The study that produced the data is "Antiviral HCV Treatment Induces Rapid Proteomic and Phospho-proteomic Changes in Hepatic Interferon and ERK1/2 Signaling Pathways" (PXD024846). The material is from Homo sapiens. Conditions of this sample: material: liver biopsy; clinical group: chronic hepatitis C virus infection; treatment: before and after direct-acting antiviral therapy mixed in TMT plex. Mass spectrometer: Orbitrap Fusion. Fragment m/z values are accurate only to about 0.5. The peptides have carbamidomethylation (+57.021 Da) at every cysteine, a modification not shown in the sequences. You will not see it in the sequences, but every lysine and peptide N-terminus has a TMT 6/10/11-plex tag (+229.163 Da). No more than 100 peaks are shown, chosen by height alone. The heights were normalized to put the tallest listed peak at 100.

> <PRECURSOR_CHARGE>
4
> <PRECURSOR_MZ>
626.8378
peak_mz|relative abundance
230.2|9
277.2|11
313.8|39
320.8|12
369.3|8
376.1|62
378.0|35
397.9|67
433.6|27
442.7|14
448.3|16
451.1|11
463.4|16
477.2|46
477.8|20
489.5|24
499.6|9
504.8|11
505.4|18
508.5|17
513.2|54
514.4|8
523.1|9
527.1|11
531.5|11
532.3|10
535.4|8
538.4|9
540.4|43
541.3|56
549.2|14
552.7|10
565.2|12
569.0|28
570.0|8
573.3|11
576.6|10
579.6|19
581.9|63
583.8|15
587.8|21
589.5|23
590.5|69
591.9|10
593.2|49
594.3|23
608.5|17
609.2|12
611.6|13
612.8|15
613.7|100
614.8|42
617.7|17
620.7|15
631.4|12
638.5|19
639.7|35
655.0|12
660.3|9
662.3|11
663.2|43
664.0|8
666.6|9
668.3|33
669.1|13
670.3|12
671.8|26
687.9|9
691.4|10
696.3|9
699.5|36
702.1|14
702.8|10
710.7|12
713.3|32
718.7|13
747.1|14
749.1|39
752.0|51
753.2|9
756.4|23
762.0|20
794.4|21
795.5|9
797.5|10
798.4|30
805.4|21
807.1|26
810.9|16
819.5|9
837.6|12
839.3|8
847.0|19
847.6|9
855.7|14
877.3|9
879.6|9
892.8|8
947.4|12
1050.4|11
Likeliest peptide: TLSHSES[+79.9663]QVFALTPALHK - more likely than not, 80%; alternatively TLSHS[+79.9663]ESQVFALTPALHK - less likely, 15%
Localization is not certain.
From protein: Exophilin-5 (EXPH5, Q8NEV8) | Measured neutral mass: 2503.322 Da
Peak identities for the first candidate:
y3++: 313.8
y1+: 376.1
b5++: 378.0
y5++: 397.9
b6++ or y10+++: 442.7
b7-H3PO4++: 477.2
y2+: 513.2
y2+ 13C: 514.4
y8++: 540.4
b8-H3PO4++ or y12+++: 541.3
b8++: 590.5
y9++: 613.7
b9++: 639.7
y10++: 663.2
b4+: 668.3
b4+ 13C: 669.1
b10++: 713.3
b11++: 749.1
b12-H3PO4++: 756.4
y5+: 794.4
y5+ 13C: 795.5
b12++: 805.4
b13-H3PO4++: 807.1
y12++: 810.9